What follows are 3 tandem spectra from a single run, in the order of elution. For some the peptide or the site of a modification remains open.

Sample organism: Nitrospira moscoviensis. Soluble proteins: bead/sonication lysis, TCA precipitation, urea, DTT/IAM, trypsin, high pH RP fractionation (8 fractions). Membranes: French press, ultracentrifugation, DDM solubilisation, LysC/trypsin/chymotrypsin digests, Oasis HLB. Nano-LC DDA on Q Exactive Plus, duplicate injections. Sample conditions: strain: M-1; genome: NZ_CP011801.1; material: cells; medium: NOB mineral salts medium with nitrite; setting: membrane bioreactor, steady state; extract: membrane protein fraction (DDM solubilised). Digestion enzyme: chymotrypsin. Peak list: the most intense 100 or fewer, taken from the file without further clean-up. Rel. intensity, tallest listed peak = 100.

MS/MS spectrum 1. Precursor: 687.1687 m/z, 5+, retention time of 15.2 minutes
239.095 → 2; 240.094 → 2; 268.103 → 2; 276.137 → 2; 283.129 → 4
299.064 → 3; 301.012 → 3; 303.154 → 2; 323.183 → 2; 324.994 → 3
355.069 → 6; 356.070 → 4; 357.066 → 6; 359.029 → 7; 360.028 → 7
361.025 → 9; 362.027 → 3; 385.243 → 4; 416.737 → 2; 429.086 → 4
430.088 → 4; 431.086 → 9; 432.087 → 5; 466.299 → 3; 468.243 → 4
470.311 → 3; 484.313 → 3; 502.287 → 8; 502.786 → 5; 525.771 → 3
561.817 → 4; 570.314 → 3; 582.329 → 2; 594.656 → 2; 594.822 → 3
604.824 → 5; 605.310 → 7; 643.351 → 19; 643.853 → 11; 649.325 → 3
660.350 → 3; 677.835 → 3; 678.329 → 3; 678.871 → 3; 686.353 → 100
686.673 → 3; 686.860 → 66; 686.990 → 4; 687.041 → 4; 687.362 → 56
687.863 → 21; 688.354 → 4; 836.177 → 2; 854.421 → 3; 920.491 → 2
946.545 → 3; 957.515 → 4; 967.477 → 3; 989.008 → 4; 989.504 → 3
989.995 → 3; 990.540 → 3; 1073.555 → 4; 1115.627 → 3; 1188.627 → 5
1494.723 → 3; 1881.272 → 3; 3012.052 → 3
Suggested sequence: NAM(ox)KPKSEEPIELRTVHPAPPASTKVHGKTY as its M+2 isotope, probability 90%
Peak annotations: 283.129 = y2, 303.154 = y5²⁺, 323.183 = internal HGK, 416.737 = y7²⁺, 468.243 = y4, 470.311 = internal LRTV, 582.329 = internal PPASTK, 594.822 = y11²⁺, 605.310 = y5, 643.351 = y12²⁺, 643.853 = y12²⁺ isotope, 678.871 = y13²⁺, 920.491 = b16²⁺, 989.008 = b17²⁺, 989.504 = b17²⁺ isotope, 990.540 = y27³⁺, 1073.555 = y10-H2O, 1188.627 = y11

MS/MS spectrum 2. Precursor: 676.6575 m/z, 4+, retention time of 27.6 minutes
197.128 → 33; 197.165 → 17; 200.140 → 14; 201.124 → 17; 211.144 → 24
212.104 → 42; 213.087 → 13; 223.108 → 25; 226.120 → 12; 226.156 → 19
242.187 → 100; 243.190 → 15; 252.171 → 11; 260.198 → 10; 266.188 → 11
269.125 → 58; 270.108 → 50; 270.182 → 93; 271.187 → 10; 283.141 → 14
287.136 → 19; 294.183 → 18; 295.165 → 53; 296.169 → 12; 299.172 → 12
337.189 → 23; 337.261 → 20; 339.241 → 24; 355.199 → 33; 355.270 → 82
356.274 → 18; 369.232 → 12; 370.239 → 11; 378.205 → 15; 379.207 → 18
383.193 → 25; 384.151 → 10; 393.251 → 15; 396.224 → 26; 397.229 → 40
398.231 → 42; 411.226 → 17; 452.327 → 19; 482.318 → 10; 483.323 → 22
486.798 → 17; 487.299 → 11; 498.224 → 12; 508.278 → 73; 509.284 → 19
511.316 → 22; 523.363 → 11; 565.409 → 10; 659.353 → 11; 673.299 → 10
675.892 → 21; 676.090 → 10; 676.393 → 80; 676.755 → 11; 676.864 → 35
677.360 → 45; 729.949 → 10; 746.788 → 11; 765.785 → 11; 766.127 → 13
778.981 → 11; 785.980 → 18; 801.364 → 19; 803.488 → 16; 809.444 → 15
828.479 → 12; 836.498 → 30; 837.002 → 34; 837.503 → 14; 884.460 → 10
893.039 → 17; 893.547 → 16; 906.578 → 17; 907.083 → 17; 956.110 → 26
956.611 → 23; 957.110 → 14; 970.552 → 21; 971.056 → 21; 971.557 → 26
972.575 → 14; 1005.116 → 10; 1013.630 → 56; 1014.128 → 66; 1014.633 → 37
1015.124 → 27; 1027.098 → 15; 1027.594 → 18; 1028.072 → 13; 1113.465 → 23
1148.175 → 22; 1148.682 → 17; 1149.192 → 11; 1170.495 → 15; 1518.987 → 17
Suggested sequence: IKLPIKIAKAQGKEPPVVDPN(deam)GLIY as its M+1 isotope, probability 60%; else IKLPIKIAKAQGKEPPVVDPNGLIY as its M+2 isotope, probability 30%
The 1 Da shift has two readings: isotope or deamidation.
Peak annotations under the best match: 242.187 = b2, 243.190 = b2 isotope, 270.108 = internal PN(deam)G, 294.183 = internal PPV, 295.165 = y2, 296.169 = y2 isotope, 337.189 = internal KEP-H2O, 337.261 = b3-H2O, 339.241 = internal KLP, 355.199 = internal KEP, 355.270 = b3, 356.274 = b3 isotope, 383.193 = internal PN(deam)GL, 393.251 = internal PPVV, 411.226 = internal PVVD, 452.327 = b4, 508.278 = internal PPVVD, 509.284 = internal PPVVD isotope, 523.363 = internal PIKIA, 565.409 = b5, 746.788 = b21³⁺, 765.785 = b22³⁺, 803.488 = b23³⁺, 906.578 = b17²⁺, 907.083 = b17²⁺ isotope, 956.110 = b18²⁺, 956.611 = b18²⁺ isotope, 957.110 = b18²⁺ 2nd isotope, 1013.630 = b19²⁺, 1014.128 = b19²⁺ isotope, 1014.633 = b19²⁺ 2nd isotope, 1148.175 = b22²⁺, 1148.682 = b22²⁺ isotope, 1149.192 = b22²⁺ 2nd isotope, 1518.987 = b14

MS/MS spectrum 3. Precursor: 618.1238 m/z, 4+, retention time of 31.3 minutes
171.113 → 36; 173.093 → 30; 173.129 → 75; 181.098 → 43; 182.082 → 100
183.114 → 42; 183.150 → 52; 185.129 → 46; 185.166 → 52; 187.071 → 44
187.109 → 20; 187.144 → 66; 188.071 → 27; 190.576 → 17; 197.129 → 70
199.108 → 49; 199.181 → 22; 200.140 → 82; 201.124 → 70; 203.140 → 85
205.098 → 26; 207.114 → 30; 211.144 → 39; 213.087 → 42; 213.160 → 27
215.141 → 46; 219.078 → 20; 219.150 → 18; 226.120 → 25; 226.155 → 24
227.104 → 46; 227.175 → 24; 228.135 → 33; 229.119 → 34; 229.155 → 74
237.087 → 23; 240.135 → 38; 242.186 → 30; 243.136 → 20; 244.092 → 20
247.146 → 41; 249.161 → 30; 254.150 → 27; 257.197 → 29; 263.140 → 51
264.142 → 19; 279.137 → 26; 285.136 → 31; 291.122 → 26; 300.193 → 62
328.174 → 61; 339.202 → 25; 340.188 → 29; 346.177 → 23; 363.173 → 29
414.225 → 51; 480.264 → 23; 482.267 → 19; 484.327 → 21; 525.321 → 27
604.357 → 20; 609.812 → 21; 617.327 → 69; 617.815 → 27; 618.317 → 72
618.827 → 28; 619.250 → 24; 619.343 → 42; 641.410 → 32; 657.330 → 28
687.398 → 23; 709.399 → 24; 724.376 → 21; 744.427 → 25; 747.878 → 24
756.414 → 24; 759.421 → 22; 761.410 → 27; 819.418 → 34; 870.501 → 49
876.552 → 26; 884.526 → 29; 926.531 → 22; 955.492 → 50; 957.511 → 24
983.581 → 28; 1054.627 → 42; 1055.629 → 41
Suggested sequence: KKNITIADVAKVVGKNPTFVAAAL as its M+1 isotope, probability 90%
Peak annotations: 185.129 = y2-H2O, 203.140 = y2, 257.197 = b2, 484.327 = b4, 641.410 = b12²⁺, 884.526 = b8, 983.581 = b9, 1054.627 = b10, 1055.629 = b10 isotope